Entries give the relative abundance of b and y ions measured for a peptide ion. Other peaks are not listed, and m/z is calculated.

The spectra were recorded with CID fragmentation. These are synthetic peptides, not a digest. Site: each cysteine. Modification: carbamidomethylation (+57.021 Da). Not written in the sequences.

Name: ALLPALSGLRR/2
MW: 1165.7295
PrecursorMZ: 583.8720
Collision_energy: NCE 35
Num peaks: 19
175.119 6 y1+
185.128 8 b2+
298.213 3 b3+
331.220 1 y2+
351.224 3 y6++
395.265 2 b4+
435.269 100 y8++
444.304 1 y3+
466.302 5 b5+
491.811 31 y9++
501.326 7 y4+
548.353 6 y10++
666.419 2 b7+
701.442 5 y6+
723.440 2 b8+
772.479 3 y7+
869.532 27 y8+
982.616 1 y9+
992.625 23 b10+

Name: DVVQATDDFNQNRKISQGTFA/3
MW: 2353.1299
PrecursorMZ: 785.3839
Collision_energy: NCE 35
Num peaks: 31
237.123 2 y2+
314.171 8 b3+
442.230 4 b4+
513.267 9 b5+
523.251 1 y5+
561.307 2 y10++
610.283 3 y6+
614.314 4 b6+
625.336 2 y11++
682.357 6 y12++
723.367 2 y7+
729.341 3 b7+
752.345 3 b13++
755.892 21 y13++
813.405 8 y14++
816.392 1 b14++
844.368 2 b8+
851.462 1 y8+
870.919 23 y15++
872.934 15 b15++
916.450 3 b16++
921.442 72 y16++
956.961 100 y17++
980.480 7 b17++
991.437 2 b9+
1007.563 1 y9+
1008.990 2 b18++
1020.990 87 y18++
1059.514 25 b19++
1070.525 39 y19++
1133.048 4 b20++

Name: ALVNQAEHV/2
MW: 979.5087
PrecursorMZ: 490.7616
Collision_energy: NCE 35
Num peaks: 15
185.128 29 b2+
255.145 9 y2+
284.197 18 b3+
349.167 4 y6++
384.188 11 y3+
398.701 79 y7++
432.222 32 b8++
455.225 37 y4+
526.298 9 b5+
583.283 12 y5+
597.336 4 b6+
697.326 100 y6+
726.378 7 b7+
796.395 71 y7+
863.437 3 b8+

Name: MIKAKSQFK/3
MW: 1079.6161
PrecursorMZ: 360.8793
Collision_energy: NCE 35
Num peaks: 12
147.113 2 y1+
187.117 2 b3++
245.132 2 b2+
294.181 2 y2+
330.199 2 b6++
354.706 100 y6++
418.753 16 y7++
444.264 2 b4+
467.763 12 b8++
475.295 26 y8++
509.272 2 y4+
708.404 2 y6+

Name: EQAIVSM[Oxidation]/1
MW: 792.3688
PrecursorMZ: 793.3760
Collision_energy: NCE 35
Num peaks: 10
253.085 12 y2+
258.108 2 b2+
329.146 11 b3+
352.154 42 y3+
442.230 32 b4+
465.238 19 y4+
536.275 22 y5+
541.298 100 b5+
628.330 59 b6+
664.333 1 y6+

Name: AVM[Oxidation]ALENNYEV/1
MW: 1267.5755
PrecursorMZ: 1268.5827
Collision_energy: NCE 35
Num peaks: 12
389.185 2 b4+
502.269 8 b5+
631.312 16 b6+
638.278 3 y5+
745.355 8 b7+
767.321 6 y6+
859.398 22 b8+
880.405 4 y7+
951.442 5 y8+
1022.461 100 b9+
1098.477 10 y9+
1151.504 79 b10+

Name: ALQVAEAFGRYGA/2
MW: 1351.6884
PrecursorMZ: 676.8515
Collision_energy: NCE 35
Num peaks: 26
310.140 18 y3+
313.187 4 b3+
371.188 1 y7++
412.255 4 b4+
435.709 2 y8++
466.241 14 y4+
471.227 2 y9++
483.293 8 b5+
520.762 2 y10++
522.285 35 b10++
523.262 35 y5+
584.791 10 y11++
603.817 25 b11++
612.335 11 b6+
632.328 100 b12++
641.333 13 y12++
670.331 9 y6+
683.372 3 b7+
741.368 12 y7+
830.441 22 b8+
870.410 12 y8+
887.462 13 b9+
941.448 11 y9+
1040.516 5 y10+
1043.563 62 b10+
1206.627 6 b11+

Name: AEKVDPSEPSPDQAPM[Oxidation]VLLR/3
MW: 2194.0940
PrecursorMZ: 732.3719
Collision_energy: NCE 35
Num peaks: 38
288.203 2 y2+
372.725 11 y6++
401.287 4 y3+
408.244 2 y7++
428.250 3 b4+
428.706 2 b8++
472.273 2 y8++
477.232 2 b9++
500.355 3 y4+
520.748 3 b10++
543.277 19 b5+
569.275 4 b11++
578.313 53 y10++
621.829 3 y11++
626.788 5 b12++
640.330 8 b6+
647.391 5 y5+
670.356 100 y12++
690.818 12 b13++
726.336 5 b14++
744.444 32 y6+
774.862 2 b15++
778.393 2 y14++
815.481 11 y7+
826.919 25 y15++
856.405 51 b8+
884.433 6 y16++
897.914 3 b17++
933.967 4 y17++
943.539 5 y8+
954.456 7 b18++
998.014 2 y18++
1010.998 5 b19++
1040.490 22 b10+
1058.566 2 y9+
1155.619 7 y10+
1252.569 2 b12+
1451.665 4 b14+

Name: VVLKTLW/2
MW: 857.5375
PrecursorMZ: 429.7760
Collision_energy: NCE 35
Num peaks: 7
199.144 33 b2+
205.097 7 y1+
312.228 2 b3+
547.324 6 y4+
654.455 11 b6+
660.408 100 y5+
759.476 3 y6+